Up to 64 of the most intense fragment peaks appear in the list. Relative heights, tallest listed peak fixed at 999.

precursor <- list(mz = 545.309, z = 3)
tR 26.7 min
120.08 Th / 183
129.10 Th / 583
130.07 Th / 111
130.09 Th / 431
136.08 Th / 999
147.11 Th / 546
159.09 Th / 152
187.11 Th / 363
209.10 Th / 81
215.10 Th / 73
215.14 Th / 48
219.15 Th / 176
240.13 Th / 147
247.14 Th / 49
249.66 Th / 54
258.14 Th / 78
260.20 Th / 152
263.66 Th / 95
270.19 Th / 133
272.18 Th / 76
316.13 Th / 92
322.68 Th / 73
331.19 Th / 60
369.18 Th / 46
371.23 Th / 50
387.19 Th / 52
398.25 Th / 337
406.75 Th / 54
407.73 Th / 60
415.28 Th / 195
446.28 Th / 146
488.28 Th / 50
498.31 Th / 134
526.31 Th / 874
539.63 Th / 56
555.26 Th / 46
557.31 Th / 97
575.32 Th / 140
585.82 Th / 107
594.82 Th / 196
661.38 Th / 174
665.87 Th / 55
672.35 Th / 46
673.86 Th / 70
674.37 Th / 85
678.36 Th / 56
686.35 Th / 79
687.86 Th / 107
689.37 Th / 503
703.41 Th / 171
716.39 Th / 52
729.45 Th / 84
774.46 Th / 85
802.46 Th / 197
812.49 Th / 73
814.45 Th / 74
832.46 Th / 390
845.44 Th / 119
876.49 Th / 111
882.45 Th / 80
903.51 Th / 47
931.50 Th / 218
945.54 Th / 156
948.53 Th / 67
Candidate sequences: {"RLQQYIEKEWIK": "99%"}
Modifications: none; Elemental formula: C76H120N20O20; Matched intensity: 76%; Cleavages seen: 10 of 11; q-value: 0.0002; Order taken from the database: R1-L2
Peak identities:
mz,ion
147.11,y1
260.20,y2
446.28,y3
575.32,y4
703.41,y5
832.46,y6
945.54,y7
270.19,b2
398.25,b3
526.31,b4
263.66,b4²⁺
689.37,b5
802.46,b6
931.50,b7
594.82,b9²⁺
687.86,b10²⁺
129.10,y1-H2O
130.09,y1-NH3
557.31,y4-H2O
814.45,y6-H2O
407.73,y6-H2O²⁺
673.86,y10-H2O²⁺
672.35,b5-NH3
585.82,b9-H2O²⁺
498.31,a4
661.38,a5
774.46,a6
903.51,a7
539.63,parent-NH3³⁺
240.13,internal EK-H2O
258.14,internal EK
316.13,internal EW
369.18,internal EKE-H2O
371.23,internal IEK
387.19,internal EKE
136.08,imm Y
159.09,imm W
674.37,y10-H2O²⁺ 13C

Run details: Sample conditions: organism: SEM1b microbial consortium (Ruminiclostridium thermocellum, Coprothermobacter proteolyticus, Methanothermobacter thermautotrophicus and others); material: cells from culture; medium: spruce cellulose medium; time: 23 h. The digestion used trypsin. Fragmentation by HCD; spectra measured on Q Exactive.